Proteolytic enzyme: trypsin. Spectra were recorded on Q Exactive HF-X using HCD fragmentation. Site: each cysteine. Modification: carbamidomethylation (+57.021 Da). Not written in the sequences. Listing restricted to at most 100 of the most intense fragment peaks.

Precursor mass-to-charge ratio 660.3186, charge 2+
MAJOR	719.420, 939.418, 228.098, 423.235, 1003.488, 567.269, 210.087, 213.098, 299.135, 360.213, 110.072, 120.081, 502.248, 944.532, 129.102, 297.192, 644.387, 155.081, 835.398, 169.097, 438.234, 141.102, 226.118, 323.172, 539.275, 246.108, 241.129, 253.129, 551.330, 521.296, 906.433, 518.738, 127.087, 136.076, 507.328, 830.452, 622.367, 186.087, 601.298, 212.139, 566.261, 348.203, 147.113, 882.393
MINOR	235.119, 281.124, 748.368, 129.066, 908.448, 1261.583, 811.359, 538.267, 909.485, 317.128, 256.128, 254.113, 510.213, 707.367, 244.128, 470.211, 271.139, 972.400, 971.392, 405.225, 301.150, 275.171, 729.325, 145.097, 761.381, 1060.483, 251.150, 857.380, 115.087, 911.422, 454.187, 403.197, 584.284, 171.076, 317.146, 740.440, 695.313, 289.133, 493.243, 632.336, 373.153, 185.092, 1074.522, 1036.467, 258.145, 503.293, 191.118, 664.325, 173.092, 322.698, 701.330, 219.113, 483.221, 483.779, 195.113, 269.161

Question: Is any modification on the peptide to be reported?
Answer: No, there is none to report.

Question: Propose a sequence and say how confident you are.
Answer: GSTAPASFYYQK - high, 99%

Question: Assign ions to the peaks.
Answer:
* 120.081 = imm F
* 129.102 = y1-H2O
* 136.076 = imm Y
* 147.113 = y1
* 228.098 = b3-H2O
* 246.108 = b3
* 256.128 = PAS internal
* 258.145 = y2-NH3
* 275.171 = y2
* 299.135 = b4-H2O
* 317.146 = b4
* 403.197 = PASF internal
* 438.234 = y3
* 493.243 = y8-H2O++
* 502.248 = y8++
* 566.261 = PASFY internal
* 601.298 = y4
* 701.330 = b8-H2O
* 729.325 = PASFYY internal
* 748.368 = y5
* 835.398 = y6
* 882.393 = b9
* 906.433 = y7
* 1003.488 = y8
* 1074.522 = y9

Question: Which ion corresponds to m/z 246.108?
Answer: Assignment for m/z 246.108: b3, i.e. the first 3 residues (GST), charge 1+.